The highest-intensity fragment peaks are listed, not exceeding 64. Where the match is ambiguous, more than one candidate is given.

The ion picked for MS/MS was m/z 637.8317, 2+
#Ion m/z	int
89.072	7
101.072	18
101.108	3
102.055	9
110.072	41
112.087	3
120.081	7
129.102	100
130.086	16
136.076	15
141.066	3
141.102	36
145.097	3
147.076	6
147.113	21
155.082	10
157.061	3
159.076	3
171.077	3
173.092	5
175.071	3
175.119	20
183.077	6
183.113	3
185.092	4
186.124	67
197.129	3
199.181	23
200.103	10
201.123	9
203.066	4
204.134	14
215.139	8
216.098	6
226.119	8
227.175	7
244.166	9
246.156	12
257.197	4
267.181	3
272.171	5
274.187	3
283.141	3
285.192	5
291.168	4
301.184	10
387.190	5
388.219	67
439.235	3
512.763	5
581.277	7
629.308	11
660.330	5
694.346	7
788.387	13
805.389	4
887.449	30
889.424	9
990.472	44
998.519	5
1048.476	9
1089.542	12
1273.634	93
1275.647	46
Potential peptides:
* (cam)-KVTGEVTDPSGK: 45%
* K(cam)VTGEVTDPSGK: 45%
The site of the modification is ambiguous.
Source protein: Oxysterol-binding protein 1 (Osbp, Q3B7Z2)
Species: Mus musculus
Annotated peaks under the best match: 147.11 y1 +K, 204.13 y2 +G, 291.17 y3 +S, 388.22 y4 +P, 889.42 y9, 990.47 y10 +T, 1089.54 y11 +V, 186.12 b1 +(cam)-K, 285.19 b2 +V, 887.45 b8, 129.10 y1-H2O, 130.09 y1-NH3, 267.18 b2-H2O, 257.20 a2, 387.19 int VTGE, 101.11 immonium K, 102.06 immonium E

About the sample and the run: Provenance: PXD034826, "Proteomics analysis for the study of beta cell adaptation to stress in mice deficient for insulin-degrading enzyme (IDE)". The sample is from Mus musculus. The enzyme used for digestion was trypsin. Spectra were acquired on timsTOF. Peaks come from MaxQuant's processed lists, in which most multiply charged fragments are given as 1+.